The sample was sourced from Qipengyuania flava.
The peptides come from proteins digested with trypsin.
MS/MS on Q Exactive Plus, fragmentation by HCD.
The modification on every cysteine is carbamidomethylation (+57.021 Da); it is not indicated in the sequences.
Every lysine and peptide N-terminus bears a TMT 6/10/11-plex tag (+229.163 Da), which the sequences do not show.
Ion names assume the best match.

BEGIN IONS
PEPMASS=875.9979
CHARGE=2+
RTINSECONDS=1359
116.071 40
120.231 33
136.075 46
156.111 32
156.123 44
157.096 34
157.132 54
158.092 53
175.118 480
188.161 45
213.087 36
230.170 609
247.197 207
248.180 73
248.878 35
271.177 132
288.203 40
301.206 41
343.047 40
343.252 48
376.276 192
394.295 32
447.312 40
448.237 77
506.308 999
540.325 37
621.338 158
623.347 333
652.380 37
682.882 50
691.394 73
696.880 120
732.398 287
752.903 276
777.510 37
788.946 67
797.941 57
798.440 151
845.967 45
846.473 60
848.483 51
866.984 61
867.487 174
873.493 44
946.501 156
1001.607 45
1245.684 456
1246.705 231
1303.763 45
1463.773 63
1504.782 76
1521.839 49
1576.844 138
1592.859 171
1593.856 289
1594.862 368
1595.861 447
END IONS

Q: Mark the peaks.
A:
* 175.118 = y1 +R
* 288.203 = y2 +I
* 506.308 = y4 +FA
* 621.338 = y5 +D
* 946.501 = y8 +PVE
* 1303.763 = y9 +K
* 652.380 = y9^2
* 448.237 = b1 +W(diox)
* 1001.607 = b4 +KPV
* 1245.684 = b6 +ED
* 623.347 = b6^2
* 696.880 = b7^2 +F
* 1463.773 = b8 +A
* 732.398 = b8^2
* 788.946 = b9^2 +I
* 158.092 = y1-17
* 271.177 = y2-17
* 777.510 = a2
* 866.984 = parent-18^2
* 867.487 = parent-17^2
* 230.170 = whole tag

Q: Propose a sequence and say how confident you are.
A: W(diox)KPVEDFAIR
Confidence: 0.90